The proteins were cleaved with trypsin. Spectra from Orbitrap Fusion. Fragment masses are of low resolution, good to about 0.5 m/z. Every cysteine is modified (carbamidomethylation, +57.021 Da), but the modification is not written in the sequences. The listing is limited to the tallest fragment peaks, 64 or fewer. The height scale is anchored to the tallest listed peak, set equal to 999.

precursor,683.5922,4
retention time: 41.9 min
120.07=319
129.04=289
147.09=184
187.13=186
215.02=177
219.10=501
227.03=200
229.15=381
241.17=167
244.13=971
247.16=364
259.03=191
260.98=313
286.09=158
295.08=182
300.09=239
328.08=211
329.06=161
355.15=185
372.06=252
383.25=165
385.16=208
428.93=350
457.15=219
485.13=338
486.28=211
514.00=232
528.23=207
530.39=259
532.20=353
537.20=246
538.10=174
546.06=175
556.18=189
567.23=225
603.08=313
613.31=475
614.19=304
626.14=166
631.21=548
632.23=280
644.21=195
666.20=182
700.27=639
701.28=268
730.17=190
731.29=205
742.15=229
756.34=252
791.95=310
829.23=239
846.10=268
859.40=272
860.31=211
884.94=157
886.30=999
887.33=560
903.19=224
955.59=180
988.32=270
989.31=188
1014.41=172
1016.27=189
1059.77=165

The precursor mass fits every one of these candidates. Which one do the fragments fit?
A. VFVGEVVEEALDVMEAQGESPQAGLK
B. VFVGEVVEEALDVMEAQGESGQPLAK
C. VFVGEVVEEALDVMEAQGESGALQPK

C; VFVGEVVEEALDVMEAQGESGALQPK. A count of matched b and y ions gives 14 for A, 15 for B and 17 for C.

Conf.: almost certain, 99%
Fragment matches: {"147.09": "y1", "244.13": "y2", "372.06": "y3", "485.13": "y4", "556.18": "y5", "613.31": "y6", "700.27": "y7", "829.23": "y8", "886.30": "y9", "1014.41": "y10", "247.16": "b2", "532.20": "b5", "631.21": "b6", "730.17": "b7", "988.32": "b9", "1016.27": "b19++", "129.04": "y1-H2O", "227.03": "y2-NH3", "355.15": "y3-NH3", "328.08": "b3-H2O", "385.16": "b4-H2O", "219.10": "a2", "859.40": "b8 or b16++", "120.07": "F immonium", "632.23": "b6 isotope", "701.28": "y7 isotope", "887.33": "y9 isotope", "989.31": "b9 isotope"}